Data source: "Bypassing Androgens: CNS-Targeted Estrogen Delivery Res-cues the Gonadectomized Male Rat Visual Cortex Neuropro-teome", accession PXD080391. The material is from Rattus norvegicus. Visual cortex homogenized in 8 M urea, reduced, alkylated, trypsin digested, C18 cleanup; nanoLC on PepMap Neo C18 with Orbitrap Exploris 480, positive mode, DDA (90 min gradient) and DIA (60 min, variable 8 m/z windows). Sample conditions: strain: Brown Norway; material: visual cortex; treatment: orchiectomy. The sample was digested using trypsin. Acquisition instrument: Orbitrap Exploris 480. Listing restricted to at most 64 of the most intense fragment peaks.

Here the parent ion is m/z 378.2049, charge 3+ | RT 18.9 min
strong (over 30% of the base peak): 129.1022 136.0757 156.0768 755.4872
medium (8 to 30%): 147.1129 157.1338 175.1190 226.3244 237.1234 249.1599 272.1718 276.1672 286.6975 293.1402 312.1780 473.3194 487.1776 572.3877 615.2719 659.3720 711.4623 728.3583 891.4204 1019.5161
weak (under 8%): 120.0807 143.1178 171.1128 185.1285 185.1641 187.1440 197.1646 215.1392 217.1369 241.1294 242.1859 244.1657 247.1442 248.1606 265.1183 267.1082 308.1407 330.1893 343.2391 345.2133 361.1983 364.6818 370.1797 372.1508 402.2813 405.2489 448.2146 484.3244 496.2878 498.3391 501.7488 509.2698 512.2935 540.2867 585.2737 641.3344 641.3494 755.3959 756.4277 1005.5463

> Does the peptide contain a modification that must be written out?
Yes, this peptide has deamidation on N6.

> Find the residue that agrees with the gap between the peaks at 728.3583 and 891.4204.
Peak-to-peak difference 163.0621; matches tyrosine (Y), residue mass 163.0633.

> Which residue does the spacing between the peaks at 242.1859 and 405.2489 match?
The gap equals 163.0630 and corresponds to tyrosine (Y), which has a residue mass of 163.0633.

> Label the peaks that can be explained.
156.0768 y1
372.1508 y3
487.1776 y4
615.2719 y5
308.1407 y5++
728.3583 y6
364.6818 y6++
891.4204 y7
1019.5161 y8
242.1859 b2
405.2489 b3
267.1082 y2-H2O
501.7488 y8-NH3++
136.0757 immonium Y

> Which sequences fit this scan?
IKYLKN[+0.9840]SEH (0.99)

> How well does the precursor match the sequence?
The theoretical value, m/z 378.2048, yields a relative error of +0.4 ppm.